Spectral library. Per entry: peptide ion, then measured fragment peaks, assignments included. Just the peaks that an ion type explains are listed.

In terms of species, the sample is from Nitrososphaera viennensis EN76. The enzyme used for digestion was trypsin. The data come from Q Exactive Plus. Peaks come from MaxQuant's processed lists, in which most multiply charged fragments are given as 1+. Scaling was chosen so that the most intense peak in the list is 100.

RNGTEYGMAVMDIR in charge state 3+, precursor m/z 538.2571
-----
[136.076,56] <imm(Y)>
[143.118,28] <int. AV-CO>
[158.091,2] <y(1)-NH3>
[171.113,5] <int. AV>
[175.090,2] <int. MA-CO>
[175.119,11] <y(1)>
[203.084,2] <int. MA>
[260.105,4] <int. GMA>
[271.178,3] <y(2)-NH3>
[288.203,100] <y(2)>
[403.231,13] <y(3)>
[429.221,4] <b(4)>
[534.271,45] <y(4)>
[558.264,37] <b(5)>
[633.339,49] <y(5)>
[704.376,56] <y(6)>
[750.355,9] <a(7)>
[760.338,3] <b(7)-H2O>
[778.348,80] <b(7)>
[835.411,4] <y(7)>
[881.389,4] <a(8)>
[892.437,10] <y(8)>
[909.392,20] <b(8)>
[952.428,4] <a(9)>
[980.425,20] <b(9)>
-----
Certainty: 99%

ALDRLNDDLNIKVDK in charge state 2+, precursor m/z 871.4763
-----
[129.102,32] <y(1)-H2O>
[147.113,3] <y(1)>
[242.185,2] <int. IK>
[262.139,11] <y(2)>
[343.198,3] <y(3)-H2O>
[361.208,19] <y(3)>
[489.303,8] <y(4)>
[602.390,2] <y(5)>
[683.386,2] <b(6)>
[740.910,12] <b(13)(2+)>
[798.414,15] <b(7)>
[829.515,2] <y(7)>
[913.443,15] <b(8)>
[944.543,1] <y(8)>
[1026.512,2] <b(9)>
[1140.568,15] <b(10)>
[1225.659,4] <a(11)>
[1253.652,15] <b(11)>
[1381.753,10] <b(12)>
[1741.944,100] <precursor>
-----
Certainty: 99%

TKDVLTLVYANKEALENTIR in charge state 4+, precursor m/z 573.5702
-----
[175.119,24] <y(1)>
[185.164,17] <int. VL-CO>
[187.108,6] <int. DV-CO>
[187.144,12] <int. LT-CO>
[207.113,13] <int. YA-CO>
[213.159,9] <int. VL>
[215.103,4] <int. DV>
[215.139,13] <int. LT>
[230.150,8] <b(2)>
[235.108,14] <int. YA>
[235.143,19] <int. VY-CO>
[243.146,15] <y(4)-H2O(2+)>
[263.138,10] <int. VY>
[288.203,8] <y(2)>
[314.179,4] <int. ANK>
[345.178,10] <b(3)>
[349.149,6] <int. YAN>
[389.250,11] <y(3)>
[443.225,10] <int. ANKE>
[444.245,11] <b(4)>
[477.244,7] <int. YANK>
[485.284,6] <y(4)-H2O>
[503.293,62] <y(4)>
[537.300,10] <y(9)(2+)>
[557.327,19] <b(5)>
[614.329,8] <y(5)-H2O>
[629.840,25] <y(11)(2+)>
[632.336,66] <y(5)>
[640.367,41] <b(6)-H2O>
[658.377,46] <b(6)>
[745.420,35] <y(6)>
[752.398,4] <y(13)-NH3(2+)>
[753.449,34] <b(7)-H2O>
[771.462,72] <b(7)>
[816.459,87] <y(7)>
[870.526,19] <b(8)>
[945.501,96] <y(8)>
[1073.595,21] <y(9)>
[1187.642,22] <y(10)>
[1241.649,12] <y(11)-NH3>
[1421.740,100] <y(12)>
[1520.806,32] <y(13)>
-----
Certainty: 99%